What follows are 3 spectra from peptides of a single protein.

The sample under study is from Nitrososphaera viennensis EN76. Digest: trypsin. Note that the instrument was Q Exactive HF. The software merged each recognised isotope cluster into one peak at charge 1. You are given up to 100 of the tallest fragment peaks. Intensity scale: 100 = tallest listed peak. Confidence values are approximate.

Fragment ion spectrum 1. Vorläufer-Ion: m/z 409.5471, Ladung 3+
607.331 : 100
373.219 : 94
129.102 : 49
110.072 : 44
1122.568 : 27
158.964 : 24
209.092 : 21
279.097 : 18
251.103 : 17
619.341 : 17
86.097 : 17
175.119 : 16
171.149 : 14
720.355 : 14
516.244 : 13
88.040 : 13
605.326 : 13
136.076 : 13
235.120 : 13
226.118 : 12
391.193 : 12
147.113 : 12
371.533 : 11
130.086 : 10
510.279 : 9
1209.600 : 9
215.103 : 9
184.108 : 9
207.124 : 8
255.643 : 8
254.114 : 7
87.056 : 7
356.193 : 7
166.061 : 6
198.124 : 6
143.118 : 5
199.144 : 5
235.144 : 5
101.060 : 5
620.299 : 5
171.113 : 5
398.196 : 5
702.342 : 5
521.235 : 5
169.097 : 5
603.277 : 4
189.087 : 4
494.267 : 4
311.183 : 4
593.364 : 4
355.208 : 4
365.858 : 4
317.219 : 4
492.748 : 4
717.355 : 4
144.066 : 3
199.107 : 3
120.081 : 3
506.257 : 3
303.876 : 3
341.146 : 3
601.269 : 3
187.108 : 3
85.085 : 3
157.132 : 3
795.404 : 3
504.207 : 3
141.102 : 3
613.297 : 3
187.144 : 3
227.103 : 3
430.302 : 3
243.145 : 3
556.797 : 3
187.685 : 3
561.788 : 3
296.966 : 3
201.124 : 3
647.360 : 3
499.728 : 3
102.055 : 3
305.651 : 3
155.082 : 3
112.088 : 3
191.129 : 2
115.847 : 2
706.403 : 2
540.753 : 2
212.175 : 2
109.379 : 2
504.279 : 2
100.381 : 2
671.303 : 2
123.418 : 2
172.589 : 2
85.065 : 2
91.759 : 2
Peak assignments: 175.119: y1+, 373.219: y3+, 510.279: y4+, 255.643: y4++, 607.331: y5+, 706.403: y6+, 492.748: y8++, 556.797: y9++, 371.533: y9+++, 243.145: b2+, 521.235: b4+, 620.299: b5+, 717.355: b6+, 355.208: y3-H2O+, 356.193: y3-NH3+, 226.118: b2-NH3+, 341.146: b3-NH3+, 504.207: b4-NH3+, 603.277: b5-NH3+, 87.056: a1+, 88.040: imm. D, 110.072: imm. H, 112.088: imm. R-NH3, 136.076: imm. Y
Top candidate: NKDYVPHPTR
Probability correct: 0.99

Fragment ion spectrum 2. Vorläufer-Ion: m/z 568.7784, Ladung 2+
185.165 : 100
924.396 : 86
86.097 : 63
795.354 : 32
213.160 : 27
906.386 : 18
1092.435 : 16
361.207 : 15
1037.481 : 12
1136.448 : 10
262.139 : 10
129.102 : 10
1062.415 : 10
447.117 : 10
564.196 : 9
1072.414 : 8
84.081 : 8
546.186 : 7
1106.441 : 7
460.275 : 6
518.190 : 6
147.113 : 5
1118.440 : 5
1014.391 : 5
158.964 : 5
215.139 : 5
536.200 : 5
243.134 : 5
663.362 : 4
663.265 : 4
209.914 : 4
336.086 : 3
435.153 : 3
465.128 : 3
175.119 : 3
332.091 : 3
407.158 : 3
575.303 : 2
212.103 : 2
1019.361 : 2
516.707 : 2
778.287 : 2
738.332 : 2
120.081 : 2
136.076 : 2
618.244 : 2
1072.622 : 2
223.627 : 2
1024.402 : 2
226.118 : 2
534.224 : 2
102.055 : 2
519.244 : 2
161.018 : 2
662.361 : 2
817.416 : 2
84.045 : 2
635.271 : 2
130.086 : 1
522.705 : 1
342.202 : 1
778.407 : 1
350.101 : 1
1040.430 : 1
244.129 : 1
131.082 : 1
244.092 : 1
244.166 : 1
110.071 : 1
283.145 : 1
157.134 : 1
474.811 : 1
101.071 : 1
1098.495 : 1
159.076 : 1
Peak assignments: 147.113: y1+, 262.139: y2+, 361.207: y3+, 460.275: y4+, 575.303: y5+, 738.332: y6+, 795.354: y7+, 924.396: y8+, 1037.481: y9+, 519.244: y9++, 213.160: b2+, 342.202: b3+, 129.102: y1-H2O+, 130.086: y1-NH3+, 244.129: y2-H2O+, 906.386: y8-H2O+, 185.165: a2+, 215.139: int(IE-CO), 243.134: int(IE), 332.091: int(EGM(+31.99)-H2O), 336.086: int(GM(+31.99)D), 350.101: int(EGM(+31.99)), 435.153: int(GM(+31.99)DV), 465.128: int(EGM(+31.99)D), 84.045: imm. E-H2O, 84.081: imm. K-NH3, 86.097: imm. L/I, 102.055: imm. E
Top candidate: VIEGM(+31.99)DVVDK
Probability correct: 0.90

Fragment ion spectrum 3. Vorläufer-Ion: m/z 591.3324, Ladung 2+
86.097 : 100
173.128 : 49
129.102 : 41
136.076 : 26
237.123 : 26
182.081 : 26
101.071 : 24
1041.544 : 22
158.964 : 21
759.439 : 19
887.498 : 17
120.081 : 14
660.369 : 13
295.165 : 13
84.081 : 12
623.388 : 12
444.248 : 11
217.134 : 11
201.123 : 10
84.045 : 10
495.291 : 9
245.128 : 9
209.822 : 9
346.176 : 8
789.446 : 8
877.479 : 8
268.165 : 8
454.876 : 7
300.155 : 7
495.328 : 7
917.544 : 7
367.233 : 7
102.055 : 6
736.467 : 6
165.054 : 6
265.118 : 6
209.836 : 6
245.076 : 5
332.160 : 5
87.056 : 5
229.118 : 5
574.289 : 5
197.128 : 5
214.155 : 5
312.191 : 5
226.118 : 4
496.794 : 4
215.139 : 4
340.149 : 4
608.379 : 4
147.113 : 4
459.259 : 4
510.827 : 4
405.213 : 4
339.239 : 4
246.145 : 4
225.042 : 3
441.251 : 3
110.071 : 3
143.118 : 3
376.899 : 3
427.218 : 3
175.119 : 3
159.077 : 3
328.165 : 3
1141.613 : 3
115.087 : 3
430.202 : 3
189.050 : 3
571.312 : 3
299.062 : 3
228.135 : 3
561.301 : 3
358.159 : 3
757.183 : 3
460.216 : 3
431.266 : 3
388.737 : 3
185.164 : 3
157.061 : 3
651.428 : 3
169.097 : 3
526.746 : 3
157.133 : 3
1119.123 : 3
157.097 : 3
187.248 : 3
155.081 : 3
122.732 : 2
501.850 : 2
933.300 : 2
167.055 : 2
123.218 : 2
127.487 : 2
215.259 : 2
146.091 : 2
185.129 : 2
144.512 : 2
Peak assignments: 182.081: y1+, 295.165: y2+, 789.446: y7+, 917.544: y8+, 265.118: b2+, 660.369: b6+, 759.439: b7+, 887.498: b8+, 444.248: b8++, 405.213: y3-H2O+, 237.123: a2+, 268.165: int(PGL), 367.233: int(PGLV), 495.291: int(PGLVQ), 608.379: int(PGLVQL), 84.045: imm. Q-NH3, 84.081: imm. K-NH3, 86.097: imm. L/I, 101.071: imm. Q, 136.076: imm. Y
Top candidate: TYKPGLVQLY
Probability correct: 0.99

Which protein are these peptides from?
dolichyl-phosphooligosaccharide-protein glycotransferase (NVIE_025270, A0A060HUN4).

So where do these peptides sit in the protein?
TYKPGLVQLY (671-680), NKDYVPHPTR (722-731), VIEGMDVVDK (879-888).

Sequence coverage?
Together they cover 30 out of 921 residues (3%).